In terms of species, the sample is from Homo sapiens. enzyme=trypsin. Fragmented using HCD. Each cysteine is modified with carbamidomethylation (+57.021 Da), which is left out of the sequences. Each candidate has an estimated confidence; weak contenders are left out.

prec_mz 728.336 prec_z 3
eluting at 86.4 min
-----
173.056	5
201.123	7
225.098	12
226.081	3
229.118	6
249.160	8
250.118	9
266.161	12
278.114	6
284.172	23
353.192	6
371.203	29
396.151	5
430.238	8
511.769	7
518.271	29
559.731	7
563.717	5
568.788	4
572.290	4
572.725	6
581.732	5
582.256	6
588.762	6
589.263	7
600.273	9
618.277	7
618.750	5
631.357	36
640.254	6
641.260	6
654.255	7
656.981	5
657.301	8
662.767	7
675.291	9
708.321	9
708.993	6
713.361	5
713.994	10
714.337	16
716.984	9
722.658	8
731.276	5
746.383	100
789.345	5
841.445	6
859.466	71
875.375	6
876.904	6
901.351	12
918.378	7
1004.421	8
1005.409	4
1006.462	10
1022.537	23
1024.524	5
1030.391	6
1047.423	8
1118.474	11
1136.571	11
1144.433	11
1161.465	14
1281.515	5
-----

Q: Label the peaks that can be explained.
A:
- y2+ +HK, 284.172
- y3+ +S, 371.203
- y4+ +F, 518.271
- y5+ +L, 631.357
- y6+ +D, 746.383
- y7+ +L, 859.466
- y7++, 430.238
- y8+ +Y, 1022.537
- y8++, 511.769
- y9+ +N, 1136.571
- y9++, 568.788
- y14++, 876.904
- b8+, 918.378
- b9+ +E, 1047.423
- b10+ +N, 1161.465
- b11++ +Y, 662.767
- y2-H2O+, 266.161
- y3-H2O+, 353.192
- b8-NH3+, 901.351
- b9-NH3+, 1030.391
- b10-NH3+, 1144.433
- b10-NH3++, 572.725
- b11-NH3++, 654.255
- parent-NH3+++, 722.658
- internal LD-CO, 201.123
- internal SH, 225.098
- internal LD, 229.118
- internal NY-CO, 250.118
- internal NY, 278.114

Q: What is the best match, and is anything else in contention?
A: (carb)-GDSKKDDEENYLDLFSHK
Match confidence: very high